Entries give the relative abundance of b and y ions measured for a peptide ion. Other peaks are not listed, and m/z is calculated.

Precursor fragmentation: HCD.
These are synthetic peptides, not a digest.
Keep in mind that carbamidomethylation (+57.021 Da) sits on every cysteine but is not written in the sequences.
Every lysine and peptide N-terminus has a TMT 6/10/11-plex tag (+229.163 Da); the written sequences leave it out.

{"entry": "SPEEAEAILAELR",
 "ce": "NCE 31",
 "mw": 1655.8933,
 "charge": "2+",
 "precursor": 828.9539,
 "mz": [175.119,288.203,317.202,417.246,488.283,543.298,601.367,670.856,672.340,714.451,743.377,785.488,872.420,914.531,943.457,985.568,1056.541,1114.610,1169.625,1240.662,1243.653,1340.706,1369.705,1482.789],
 "intensity": [26,66,100,4,8,13,7,8,18,6,7,19,15,7,22,17,24,11,14,11,4,73,24,6],
 "label": ["y1","y2","b1","y3","y4","b3","y5","y12++","b4","y6","b5","y7","b6","y8","b7","y9","b8","y10","b9","b10","y11","y12","b11","b12"]}

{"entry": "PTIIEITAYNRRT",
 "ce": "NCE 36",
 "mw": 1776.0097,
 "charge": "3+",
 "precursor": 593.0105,
 "mz": [276.167,428.271,497.775,541.355,654.439,783.481],
 "intensity": [25,25,50,100,50,100],
 "label": ["y2","b2","y8++","b3","b4","b5"]}

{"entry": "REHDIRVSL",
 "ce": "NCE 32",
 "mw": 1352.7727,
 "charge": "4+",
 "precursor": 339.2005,
 "mz": [110.071,132.102,193.639,218.129,219.134,256.471,258.161,326.690,346.200,379.223,384.204,386.271,408.233,440.746,474.303,515.314,518.796,568.330,587.388,767.400],
 "intensity": [11,9,4,4,4,9,9,18,100,13,75,1,12,10,9,2,3,1,2,1],
 "label": ["imm(H)","y1","b1++","b3+++","y2","b4+++","b2++","b3++","b6+++","b7+++","b4++","b1","b8+++","b5++","y4","b2","b6++","b7++","y5","b4"]}

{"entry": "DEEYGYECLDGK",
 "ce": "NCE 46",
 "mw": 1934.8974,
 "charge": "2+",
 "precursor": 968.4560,
 "mz": [345.197,376.276,433.297,474.240,548.324,557.276,603.282,661.408,766.346,821.439,823.367,986.430,1115.473],
 "intensity": [100,12,53,70,7,3,69,3,20,2,29,6,3],
 "label": ["b1","y1","y2","b2","y3","y7++","b3","y4","b4","y5","b5","b6","b7"]}

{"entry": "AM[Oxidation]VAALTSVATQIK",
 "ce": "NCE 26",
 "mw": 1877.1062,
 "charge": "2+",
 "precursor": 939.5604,
 "mz": [301.207,376.276,448.243,489.360,547.311,617.418,618.348,689.385,718.466,789.503,802.469,888.572,903.517,975.604,990.549,1076.651,1089.618,1160.655,1189.735,1260.772,1331.810,1389.761,1430.878,1502.845],
 "intensity": [25,100,20,41,33,20,37,33,28,50,38,16,49,35,12,38,10,16,21,21,15,7,6,9],
 "label": ["b1","y1","b2","y2","b3","y3","b4","b5","y4","y5","b6","y6","b7","y7","b8","y8","b9","b10","y9","y10","y11","b12","y12","b13"]}

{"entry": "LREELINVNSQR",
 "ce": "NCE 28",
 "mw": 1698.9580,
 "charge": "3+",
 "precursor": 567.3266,
 "mz": [175.119,250.181,302.164,303.178,314.703,343.254,359.186,379.224,390.210,415.728,435.766,492.308,504.252,549.329,598.864,603.321,655.885,679.363,699.401,717.364,757.441,763.430,830.448,870.525,943.532,983.609,1072.575,1097.652,1201.617],
 "intensity": [58,19,3,7,23,3,8,100,14,3,42,65,55,94,54,34,49,2,23,60,3,31,14,5,17,4,4,3,3],
 "label": ["y1","b2++","y5++","y2","b3++","b1","y6++","b4++","y3","y7++","b5++","b6++","y4","b7++","b8++","y5","b9++","y11++","b10++","y6","b4","b11++","y7","b5","y8","b6","y9","b7","y10"]}

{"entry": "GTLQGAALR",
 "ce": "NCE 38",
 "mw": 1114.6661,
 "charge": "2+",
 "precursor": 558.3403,
 "mz": [175.119,287.192,288.203,359.240,388.239,415.248,430.277,487.299,501.323,615.357,629.382,686.403,728.441,757.441,828.478,829.489,941.562],
 "intensity": [100,12,6,4,17,2,3,13,21,12,21,33,12,42,60,30,20],
 "label": ["y1","b1","y2","y3","b2","y8++","y4","y5","b3","y6","b4","b5","y7","b6","b7","y8","b8"]}

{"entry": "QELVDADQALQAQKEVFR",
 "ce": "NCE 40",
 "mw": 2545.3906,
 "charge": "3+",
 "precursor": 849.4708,
 "mz": [120.081,175.119,322.187,358.229,421.256,487.271,518.311,550.298,600.355,617.859,699.424,773.949,814.451,831.462,866.981,885.488,1000.515,1035.615,1106.652,1128.573,1186.647,1199.611,1234.711,1312.695,1347.795],
 "intensity": [40,92,13,53,18,93,10,6,90,7,58,16,100,8,10,22,65,10,29,25,10,17,28,9,18],
 "label": ["imm(F)","y1","y2","b1","y3","b2","y6++","y4","b3","y8++","b4","y11++","b5","y12++","y13++","b6","b7","y6","y7","b8","b17++","b9","y8","b10","y9"]}

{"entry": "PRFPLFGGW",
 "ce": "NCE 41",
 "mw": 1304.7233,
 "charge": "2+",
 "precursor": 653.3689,
 "mz": [205.097,262.119,319.140,364.226,420.768,466.208,483.324,494.303,522.813,551.324,630.393,676.345,727.445,840.529,987.598,1044.619,1101.641],
 "intensity": [100,65,12,88,54,6,7,31,21,15,25,20,20,44,12,13,12],
 "label": ["y1","y2","y3","b4++","b5++","y4","b2","b6++","b7++","b8++","b3","y6","b4","b5","b6","b7","b8"]}